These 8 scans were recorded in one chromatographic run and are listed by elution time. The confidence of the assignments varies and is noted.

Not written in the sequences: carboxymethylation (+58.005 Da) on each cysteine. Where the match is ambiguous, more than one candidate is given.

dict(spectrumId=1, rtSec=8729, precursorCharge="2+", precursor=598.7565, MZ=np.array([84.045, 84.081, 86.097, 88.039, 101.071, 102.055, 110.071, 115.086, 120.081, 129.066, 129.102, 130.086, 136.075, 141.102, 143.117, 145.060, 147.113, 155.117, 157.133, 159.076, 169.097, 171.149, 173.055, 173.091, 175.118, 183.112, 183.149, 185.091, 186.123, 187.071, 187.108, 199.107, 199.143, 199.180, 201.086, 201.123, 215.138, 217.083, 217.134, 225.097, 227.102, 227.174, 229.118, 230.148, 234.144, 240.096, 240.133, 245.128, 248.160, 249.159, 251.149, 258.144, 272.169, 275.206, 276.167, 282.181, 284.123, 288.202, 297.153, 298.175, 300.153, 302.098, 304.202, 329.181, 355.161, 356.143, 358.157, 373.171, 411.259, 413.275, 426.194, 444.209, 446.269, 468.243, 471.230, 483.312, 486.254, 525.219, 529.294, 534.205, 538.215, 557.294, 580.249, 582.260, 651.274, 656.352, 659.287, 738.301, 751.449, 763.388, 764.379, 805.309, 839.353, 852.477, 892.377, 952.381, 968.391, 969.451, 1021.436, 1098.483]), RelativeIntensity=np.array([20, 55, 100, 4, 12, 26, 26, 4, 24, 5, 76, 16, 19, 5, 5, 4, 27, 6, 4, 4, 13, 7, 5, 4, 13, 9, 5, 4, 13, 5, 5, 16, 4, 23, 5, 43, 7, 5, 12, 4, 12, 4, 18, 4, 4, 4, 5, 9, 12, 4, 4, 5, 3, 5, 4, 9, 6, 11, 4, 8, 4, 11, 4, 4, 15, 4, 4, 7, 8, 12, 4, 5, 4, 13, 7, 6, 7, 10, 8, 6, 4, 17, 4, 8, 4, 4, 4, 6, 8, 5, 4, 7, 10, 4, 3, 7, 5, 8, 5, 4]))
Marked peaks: [(175.12, "y1"), (288.20, "y2"), (651.27, "y5"), (738.30, "y6"), (839.35, "y7"), (968.39, "y8"), (229.12, "b2"), (358.16, "b3"), (88.04, "a1"), (201.12, "a2"), (84.05, "imm(E-18)"), (86.10, "imm(L/I)"), (102.06, "imm(E)")]
First choice: DLETSCSDIR [0.80]; else FPFCDGSHTK [0.10]
More than one peptide fits the precursor and some of the fragments.

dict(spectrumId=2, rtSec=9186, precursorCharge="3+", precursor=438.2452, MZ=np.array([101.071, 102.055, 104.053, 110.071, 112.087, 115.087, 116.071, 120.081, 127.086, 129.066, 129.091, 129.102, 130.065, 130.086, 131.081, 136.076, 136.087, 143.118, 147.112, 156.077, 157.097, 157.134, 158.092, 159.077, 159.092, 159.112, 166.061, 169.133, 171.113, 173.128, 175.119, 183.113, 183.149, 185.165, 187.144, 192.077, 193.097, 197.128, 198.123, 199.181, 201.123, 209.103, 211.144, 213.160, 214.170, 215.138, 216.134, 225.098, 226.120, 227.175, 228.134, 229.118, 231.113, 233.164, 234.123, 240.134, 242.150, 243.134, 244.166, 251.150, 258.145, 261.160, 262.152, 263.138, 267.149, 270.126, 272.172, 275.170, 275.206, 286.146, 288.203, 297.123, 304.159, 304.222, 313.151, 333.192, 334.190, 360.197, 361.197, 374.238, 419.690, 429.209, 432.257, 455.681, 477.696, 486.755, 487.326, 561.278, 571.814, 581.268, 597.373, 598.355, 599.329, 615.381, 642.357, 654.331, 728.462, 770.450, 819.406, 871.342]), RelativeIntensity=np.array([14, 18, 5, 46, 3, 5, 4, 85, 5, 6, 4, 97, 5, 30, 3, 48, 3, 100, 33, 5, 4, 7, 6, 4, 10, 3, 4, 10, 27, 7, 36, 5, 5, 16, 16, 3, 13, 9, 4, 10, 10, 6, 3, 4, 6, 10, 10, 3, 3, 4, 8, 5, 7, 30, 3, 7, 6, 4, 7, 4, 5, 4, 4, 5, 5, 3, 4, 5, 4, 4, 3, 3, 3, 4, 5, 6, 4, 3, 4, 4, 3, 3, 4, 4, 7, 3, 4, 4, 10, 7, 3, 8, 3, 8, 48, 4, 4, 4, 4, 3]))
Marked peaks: [(175.12, "y1"), (642.36, "y5"), (770.45, "y6"), (486.76, "y8(2+)"), (571.81, "y10(2+)"), (171.11, "b2"), (228.13, "b3"), (158.09, "y1-17"), (143.12, "a2"), (101.07, "imm(Q)"), (102.06, "imm(E)"), (112.09, "imm(R-17)")]
First choice: GLGLDSKPELQR [0.99]
Mods: none; Theoretical neutral mass: 1311.7147 Da; Precursor error: -0.7 ppm; Intensity explained: 26%; Taxon: Callithrix jacchus; Stretches of unproven order: G1-L2, D5-S6, P8-Q11

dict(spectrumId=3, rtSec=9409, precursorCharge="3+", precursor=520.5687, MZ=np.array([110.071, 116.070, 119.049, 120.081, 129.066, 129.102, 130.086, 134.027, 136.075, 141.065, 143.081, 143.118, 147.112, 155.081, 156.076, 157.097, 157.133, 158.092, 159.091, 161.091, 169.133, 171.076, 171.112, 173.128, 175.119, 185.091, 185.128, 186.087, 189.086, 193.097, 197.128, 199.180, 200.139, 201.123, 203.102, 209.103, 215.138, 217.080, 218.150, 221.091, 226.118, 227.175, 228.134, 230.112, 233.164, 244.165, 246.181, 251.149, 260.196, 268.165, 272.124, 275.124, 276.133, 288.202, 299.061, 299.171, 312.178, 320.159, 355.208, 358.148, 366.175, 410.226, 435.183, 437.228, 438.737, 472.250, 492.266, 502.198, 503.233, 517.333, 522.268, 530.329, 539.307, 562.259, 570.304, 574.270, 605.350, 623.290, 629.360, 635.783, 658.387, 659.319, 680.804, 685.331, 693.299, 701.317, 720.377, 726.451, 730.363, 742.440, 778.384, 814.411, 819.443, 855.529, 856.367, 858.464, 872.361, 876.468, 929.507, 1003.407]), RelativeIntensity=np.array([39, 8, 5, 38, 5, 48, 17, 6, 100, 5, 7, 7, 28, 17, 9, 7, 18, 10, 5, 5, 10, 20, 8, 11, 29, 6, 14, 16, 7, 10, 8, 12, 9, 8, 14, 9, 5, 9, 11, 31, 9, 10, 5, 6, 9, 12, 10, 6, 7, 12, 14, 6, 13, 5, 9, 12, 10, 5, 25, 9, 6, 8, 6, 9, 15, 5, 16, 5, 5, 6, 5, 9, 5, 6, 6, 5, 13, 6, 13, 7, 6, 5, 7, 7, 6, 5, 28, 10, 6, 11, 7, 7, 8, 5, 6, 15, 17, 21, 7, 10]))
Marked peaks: [(175.12, "y1"), (312.18, "y2"), (539.31, "y4"), (872.36, "y7"), (1003.41, "y8"), (502.20, "y8(2+)"), (635.78, "y11(2+)"), (189.09, "b2"), (693.30, "b13(2+)"), (158.09, "y1-17"), (171.08, "b2-18"), (272.12, "b3-18"), (161.09, "a2"), (110.07, "imm(H)")]
First choice: STTPGLMGCDNIHR [0.99]
Mods: only the fixed ones; Theoretical neutral mass: 1558.6868 Da; Precursor error: -1.6 ppm; Intensity explained: 16%; Taxon: Callithrix jacchus; Stretches of unproven order: S1-T2, P4-L6, G8-D10, N11-I12

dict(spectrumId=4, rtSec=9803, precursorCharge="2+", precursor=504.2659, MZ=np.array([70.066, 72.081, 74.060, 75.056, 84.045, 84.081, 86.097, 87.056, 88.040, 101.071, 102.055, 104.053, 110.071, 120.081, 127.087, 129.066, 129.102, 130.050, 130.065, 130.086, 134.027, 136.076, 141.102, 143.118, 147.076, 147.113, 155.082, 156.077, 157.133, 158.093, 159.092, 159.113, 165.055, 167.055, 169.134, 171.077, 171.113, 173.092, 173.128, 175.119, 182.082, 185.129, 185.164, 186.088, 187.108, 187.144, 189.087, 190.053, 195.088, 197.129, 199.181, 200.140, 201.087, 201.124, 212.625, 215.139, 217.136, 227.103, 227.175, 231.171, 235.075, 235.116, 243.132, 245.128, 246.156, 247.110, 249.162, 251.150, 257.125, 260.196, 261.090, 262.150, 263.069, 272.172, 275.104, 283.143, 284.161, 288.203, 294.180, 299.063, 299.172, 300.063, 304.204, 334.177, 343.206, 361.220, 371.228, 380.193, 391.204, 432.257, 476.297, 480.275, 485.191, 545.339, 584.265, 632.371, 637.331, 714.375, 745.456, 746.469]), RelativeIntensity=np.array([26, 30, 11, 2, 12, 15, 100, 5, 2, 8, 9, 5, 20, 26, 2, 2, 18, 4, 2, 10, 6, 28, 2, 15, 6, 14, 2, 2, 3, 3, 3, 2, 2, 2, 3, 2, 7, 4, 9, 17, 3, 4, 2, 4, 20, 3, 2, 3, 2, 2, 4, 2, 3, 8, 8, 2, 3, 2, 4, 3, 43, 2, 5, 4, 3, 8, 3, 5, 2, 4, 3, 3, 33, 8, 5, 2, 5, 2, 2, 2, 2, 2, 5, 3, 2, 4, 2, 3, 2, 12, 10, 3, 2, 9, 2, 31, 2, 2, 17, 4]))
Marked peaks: [(175.12, "y1"), (262.15, "y2"), (361.22, "y3"), (432.26, "y4"), (545.34, "y5"), (632.37, "y6"), (745.46, "y7"), (263.07, "b2"), (158.09, "y1-17"), (343.21, "y3-18"), (74.06, "a1"), (235.08, "a2"), (143.12, "int(AV-28)"), (157.13, "int(LA-28)"), (159.11, "int(VS-28)"), (171.11, "int(AV)"), (173.13, "int(IS-28)"), (185.13, "int(LA)"), (187.11, "int(VS)"), (201.12, "int(IS)"), (247.11, "int(CI-28)"), (275.10, "int(CI)"), (371.23, "int(SLAV)"), (72.08, "imm(V)"), (86.10, "imm(L/I)")]
First choice: TCISLAVSR [0.90]
Mods: only the fixed ones; Theoretical neutral mass: 1006.5117 Da; Precursor error: +5.5 ppm; Intensity explained: 51%; Stretches of unproven order: T1-C2

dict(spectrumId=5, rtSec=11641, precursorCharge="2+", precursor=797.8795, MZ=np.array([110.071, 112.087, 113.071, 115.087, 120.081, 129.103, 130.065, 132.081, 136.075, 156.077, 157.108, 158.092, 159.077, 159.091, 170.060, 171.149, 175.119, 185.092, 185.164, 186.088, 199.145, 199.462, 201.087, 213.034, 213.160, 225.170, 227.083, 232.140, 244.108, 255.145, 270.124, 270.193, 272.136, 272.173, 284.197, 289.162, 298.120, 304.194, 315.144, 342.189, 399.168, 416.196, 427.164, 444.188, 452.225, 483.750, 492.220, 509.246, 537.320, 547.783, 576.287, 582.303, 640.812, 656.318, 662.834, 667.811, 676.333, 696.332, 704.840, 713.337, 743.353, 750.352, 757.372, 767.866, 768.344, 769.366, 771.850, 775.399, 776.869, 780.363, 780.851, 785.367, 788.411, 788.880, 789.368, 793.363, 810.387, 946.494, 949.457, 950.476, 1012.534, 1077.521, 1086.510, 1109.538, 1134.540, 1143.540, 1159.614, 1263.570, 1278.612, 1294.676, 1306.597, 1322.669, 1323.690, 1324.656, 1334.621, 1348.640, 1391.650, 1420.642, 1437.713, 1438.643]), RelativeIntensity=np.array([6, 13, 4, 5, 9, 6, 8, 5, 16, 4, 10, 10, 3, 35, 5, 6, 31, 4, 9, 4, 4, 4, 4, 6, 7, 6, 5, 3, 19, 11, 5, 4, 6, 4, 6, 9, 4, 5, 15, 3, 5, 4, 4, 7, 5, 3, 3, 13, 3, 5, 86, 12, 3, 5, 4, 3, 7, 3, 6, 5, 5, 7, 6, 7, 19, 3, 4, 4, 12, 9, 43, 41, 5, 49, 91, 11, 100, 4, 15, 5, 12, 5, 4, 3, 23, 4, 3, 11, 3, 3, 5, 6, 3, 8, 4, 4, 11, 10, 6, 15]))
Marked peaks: [(175.12, "y1"), (232.14, "y2"), (289.16, "y3"), (452.23, "y4"), (509.25, "y5"), (676.33, "y13(2+)"), (1086.51, "b11"), (1143.54, "b12"), (1306.60, "b13"), (1420.64, "b15"), (157.11, "y1-18"), (158.09, "y1-17"), (272.14, "y3-17"), (492.22, "y5-17"), (788.88, "prec-18(2+)"), (789.37, "prec-17(2+)"), (112.09, "imm(R-17)"), (136.08, "imm(Y)")]
First choice: DGAVVTGLPM(+15.99)EGYGGR [0.50]; else something else [0.50]
Likely co-fragmented peptide: RIPQSTLSEFYPR, 2+, precursor 797.42. Ions: b2 270.19, y2 272.17, y4 582.30, b10 1159.61, b11 1322.67, y11 1324.66

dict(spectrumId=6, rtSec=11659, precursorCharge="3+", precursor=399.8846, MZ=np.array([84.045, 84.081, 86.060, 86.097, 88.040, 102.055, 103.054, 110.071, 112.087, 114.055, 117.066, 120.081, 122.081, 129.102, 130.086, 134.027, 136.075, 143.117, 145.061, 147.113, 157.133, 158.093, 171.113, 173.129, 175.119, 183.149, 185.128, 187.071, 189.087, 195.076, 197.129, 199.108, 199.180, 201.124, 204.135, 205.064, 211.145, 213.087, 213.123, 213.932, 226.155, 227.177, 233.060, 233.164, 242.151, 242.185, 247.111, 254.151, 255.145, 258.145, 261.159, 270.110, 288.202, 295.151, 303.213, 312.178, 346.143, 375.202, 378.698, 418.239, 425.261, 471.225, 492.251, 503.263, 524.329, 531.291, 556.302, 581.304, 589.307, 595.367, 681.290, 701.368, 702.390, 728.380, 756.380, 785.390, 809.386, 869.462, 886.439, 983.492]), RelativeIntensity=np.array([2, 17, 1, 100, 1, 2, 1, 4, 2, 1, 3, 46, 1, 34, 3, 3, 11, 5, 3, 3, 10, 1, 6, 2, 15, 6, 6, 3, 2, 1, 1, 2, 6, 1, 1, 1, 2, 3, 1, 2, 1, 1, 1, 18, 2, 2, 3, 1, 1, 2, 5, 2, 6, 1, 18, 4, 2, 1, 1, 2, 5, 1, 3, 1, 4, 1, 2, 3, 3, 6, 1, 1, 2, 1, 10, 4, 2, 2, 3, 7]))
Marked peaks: [(175.12, "y1"), (312.18, "y2"), (425.26, "y3"), (524.33, "y4"), (595.37, "y5"), (756.38, "y6"), (378.70, "y6(2+)"), (869.46, "y7"), (145.06, "b2"), (258.15, "b3"), (158.09, "y1-17"), (295.15, "y2-17"), (503.26, "b10-18(2+)"), (117.07, "a2"), (242.15, "int(GLA)"), (346.14, "int(ALC)"), (86.10, "imm(L/I)"), (110.07, "imm(H)"), (112.09, "imm(R-17)")]
First choice: SGLALCAVIHR [0.99]
Mods: only the fixed ones; Theoretical neutral mass: 1196.6336 Da; Precursor error: -1.3 ppm; Intensity explained: 37%; Taxon: Callithrix jacchus; Stretches of unproven order: S1-G2

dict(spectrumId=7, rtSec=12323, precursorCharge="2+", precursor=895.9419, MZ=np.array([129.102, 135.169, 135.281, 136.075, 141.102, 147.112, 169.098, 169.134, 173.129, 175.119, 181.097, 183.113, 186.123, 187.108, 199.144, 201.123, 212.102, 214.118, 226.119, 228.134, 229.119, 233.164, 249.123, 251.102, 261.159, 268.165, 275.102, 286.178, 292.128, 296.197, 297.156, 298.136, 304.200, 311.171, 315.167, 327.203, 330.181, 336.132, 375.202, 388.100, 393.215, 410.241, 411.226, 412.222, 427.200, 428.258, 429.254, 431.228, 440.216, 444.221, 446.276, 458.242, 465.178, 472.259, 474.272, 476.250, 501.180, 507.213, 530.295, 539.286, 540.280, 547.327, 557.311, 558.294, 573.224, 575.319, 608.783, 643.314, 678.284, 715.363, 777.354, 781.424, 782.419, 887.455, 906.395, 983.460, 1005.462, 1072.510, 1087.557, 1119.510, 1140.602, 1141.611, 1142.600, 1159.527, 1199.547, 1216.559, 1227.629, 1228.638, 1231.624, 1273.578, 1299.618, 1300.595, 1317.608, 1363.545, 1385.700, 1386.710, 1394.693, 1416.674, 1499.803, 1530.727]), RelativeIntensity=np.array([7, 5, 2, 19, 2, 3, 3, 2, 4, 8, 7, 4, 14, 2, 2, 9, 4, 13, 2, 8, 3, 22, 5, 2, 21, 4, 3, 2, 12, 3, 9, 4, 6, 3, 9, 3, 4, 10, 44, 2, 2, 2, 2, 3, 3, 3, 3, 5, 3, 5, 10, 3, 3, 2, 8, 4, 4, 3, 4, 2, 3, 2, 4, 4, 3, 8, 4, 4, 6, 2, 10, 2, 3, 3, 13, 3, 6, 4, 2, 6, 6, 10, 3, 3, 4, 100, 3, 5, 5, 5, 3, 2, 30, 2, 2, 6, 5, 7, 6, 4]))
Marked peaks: [(175.12, "y1"), (336.13, "y2"), (465.18, "y3"), (678.28, "y5"), (777.35, "y6"), (906.40, "y7"), (1005.46, "y8"), (1119.51, "y9"), (1216.56, "y10"), (608.78, "y10(2+)"), (1317.61, "y11"), (1416.67, "y12"), (1530.73, "y13"), (261.16, "b2"), (375.20, "b3"), (474.27, "b4"), (575.32, "b5"), (1227.63, "b11"), (1300.60, "y11-17"), (557.31, "b5-18"), (558.29, "b5-17"), (233.16, "a2"), (446.28, "a4"), (173.13, "int(VT-28)"), (183.11, "int(VT-18)"), (186.12, "int(NV-28)"), (201.12, "int(VT)"), (212.10, "int(PN)"), (214.12, "int(NV)"), (228.13, "int(LN)"), (229.12, "int(VE)"), (297.16, "int(NVT-18)"), (311.17, "int(PNV)"), (315.17, "int(NVT)"), (327.20, "int(LNV)"), (440.22, "int(PNVE)")]
First choice: FLNVTPNVEVNVECR [0.99]
Mods: only the fixed ones; Theoretical neutral mass: 1789.8669 Da; Precursor error: +1.3 ppm; Intensity explained: 63%; Stretches of unproven order: F1-L2

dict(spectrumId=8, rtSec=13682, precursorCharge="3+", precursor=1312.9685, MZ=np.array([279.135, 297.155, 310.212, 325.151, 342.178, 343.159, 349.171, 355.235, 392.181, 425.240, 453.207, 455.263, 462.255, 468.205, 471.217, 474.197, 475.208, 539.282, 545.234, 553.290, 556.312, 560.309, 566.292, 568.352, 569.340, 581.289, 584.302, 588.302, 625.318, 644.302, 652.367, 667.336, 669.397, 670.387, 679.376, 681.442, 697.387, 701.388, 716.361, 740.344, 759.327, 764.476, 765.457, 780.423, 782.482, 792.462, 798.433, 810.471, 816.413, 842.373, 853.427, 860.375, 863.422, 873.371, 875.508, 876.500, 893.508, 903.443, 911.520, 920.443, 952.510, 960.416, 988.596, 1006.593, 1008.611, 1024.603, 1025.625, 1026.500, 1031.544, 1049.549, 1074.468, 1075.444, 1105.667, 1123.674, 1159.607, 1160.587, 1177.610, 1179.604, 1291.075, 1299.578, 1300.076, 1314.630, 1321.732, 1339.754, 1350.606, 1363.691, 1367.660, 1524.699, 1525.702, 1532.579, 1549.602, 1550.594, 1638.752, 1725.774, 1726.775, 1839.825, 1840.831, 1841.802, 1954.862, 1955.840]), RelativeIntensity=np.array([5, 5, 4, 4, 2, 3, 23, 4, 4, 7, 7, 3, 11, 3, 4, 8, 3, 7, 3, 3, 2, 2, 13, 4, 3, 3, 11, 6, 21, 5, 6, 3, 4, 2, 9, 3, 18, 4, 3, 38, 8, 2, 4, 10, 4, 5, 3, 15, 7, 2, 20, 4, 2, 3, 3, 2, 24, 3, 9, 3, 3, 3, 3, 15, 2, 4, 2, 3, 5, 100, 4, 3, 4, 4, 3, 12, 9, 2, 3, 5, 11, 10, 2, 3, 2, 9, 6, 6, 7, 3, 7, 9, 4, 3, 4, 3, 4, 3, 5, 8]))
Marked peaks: [(349.17, "y3"), (462.26, "y4"), (625.32, "y5"), (740.34, "y6"), (853.43, "y7"), (952.51, "y8"), (1049.55, "y9"), (1177.61, "y10"), (1363.69, "y11"), (1524.70, "y12"), (1638.75, "y13"), (1725.77, "y14"), (1839.83, "y15"), (1954.86, "y16"), (1299.58, "y23(2+)"), (343.16, "b4"), (471.22, "b5"), (584.30, "b6"), (697.39, "b7"), (810.47, "b8"), (911.52, "b9"), (1024.60, "b10"), (1123.67, "b11"), (1339.75, "b13"), (1031.54, "y9-18"), (1159.61, "y10-18"), (1160.59, "y10-17"), (1291.08, "y23-17(2+)"), (325.15, "b4-18"), (453.21, "b5-18"), (566.29, "b6-18"), (679.38, "b7-18"), (792.46, "b8-18"), (893.51, "b9-18"), (1006.59, "b10-18"), (1105.67, "b11-18"), (1321.73, "b13-18"), (556.31, "a6"), (669.40, "a7"), (782.48, "a8"), (310.21, "int(PVI)"), (342.18, "int(GGVQ)"), (355.24, "int(QLL)"), (392.18, "int(IDY)"), (425.24, "int(PVID)"), (474.20, "int(PGFGD)"), (545.23, "int(PGFGDA)"), (588.30, "int(PVIDY)"), (701.39, "int(PVIDYI)"), (1300.08, "y23(2+) isotope"), (1525.70, "y12 isotope"), (1726.78, "y14 isotope"), (1840.83, "y15 isotope")]
First choice: EGGVQLLLTIVDTPGFGDAVDNSNCWQPVIDYIDSK [0.99]
Mods: only the fixed ones; Theoretical neutral mass: 3935.8775 Da; Precursor error: +1.6 ppm; Intensity explained: 73%; Stretches of unproven order: E1-V4, D12-T13, P14-V20, D34-K36

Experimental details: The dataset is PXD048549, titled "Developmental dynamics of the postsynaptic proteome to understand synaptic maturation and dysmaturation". Organisms in this study: Callithrix jacchus and Mus musculus. Sample conditions: health: normal; time: adult; extract: postsynaptic density fraction. The protease here was trypsin. Setup: Q Exactive HF-X, HCD.